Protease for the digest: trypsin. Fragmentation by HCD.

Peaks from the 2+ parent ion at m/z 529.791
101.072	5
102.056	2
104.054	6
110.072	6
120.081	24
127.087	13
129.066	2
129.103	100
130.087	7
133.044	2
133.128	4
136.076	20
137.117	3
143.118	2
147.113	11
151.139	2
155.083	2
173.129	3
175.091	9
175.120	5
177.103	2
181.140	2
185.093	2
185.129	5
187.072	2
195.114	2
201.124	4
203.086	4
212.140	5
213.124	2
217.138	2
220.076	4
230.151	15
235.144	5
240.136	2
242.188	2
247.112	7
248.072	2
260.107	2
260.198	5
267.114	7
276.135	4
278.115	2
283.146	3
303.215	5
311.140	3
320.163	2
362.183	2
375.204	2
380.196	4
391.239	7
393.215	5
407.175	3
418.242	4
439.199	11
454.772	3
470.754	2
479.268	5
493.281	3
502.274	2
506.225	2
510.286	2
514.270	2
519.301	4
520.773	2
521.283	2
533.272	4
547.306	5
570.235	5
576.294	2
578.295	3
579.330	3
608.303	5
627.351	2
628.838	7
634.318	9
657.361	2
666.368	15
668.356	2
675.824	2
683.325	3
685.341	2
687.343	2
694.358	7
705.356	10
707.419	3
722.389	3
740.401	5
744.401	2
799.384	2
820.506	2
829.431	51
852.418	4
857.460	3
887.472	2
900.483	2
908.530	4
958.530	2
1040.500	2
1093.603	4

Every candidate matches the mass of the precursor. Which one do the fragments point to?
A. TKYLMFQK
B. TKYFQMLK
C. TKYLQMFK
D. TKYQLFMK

It is B, TKYFQMLK. The b and y ion matches total 6 for A, 10 for B, 6 for C and 6 for D.

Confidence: near certain
Fragment assignments:
147.113	y1
260.198	y2
391.239	y3
519.301	y4
666.368	y5
829.431	y6
479.268	y7++
230.151	b2
393.215	b3
799.384	b6
129.103	y1-H2O
130.087	y1-NH3
242.188	y2-H2O
502.274	y4-NH3
470.754	y7-NH3++
212.140	b2-H2O
213.124	b2-NH3
375.204	b3-H2O
521.283	precursor-NH3++
407.175	int FQM
439.199	int YFQ
101.072	imm. Q
104.054	imm. M
120.081	imm. F
136.076	imm. Y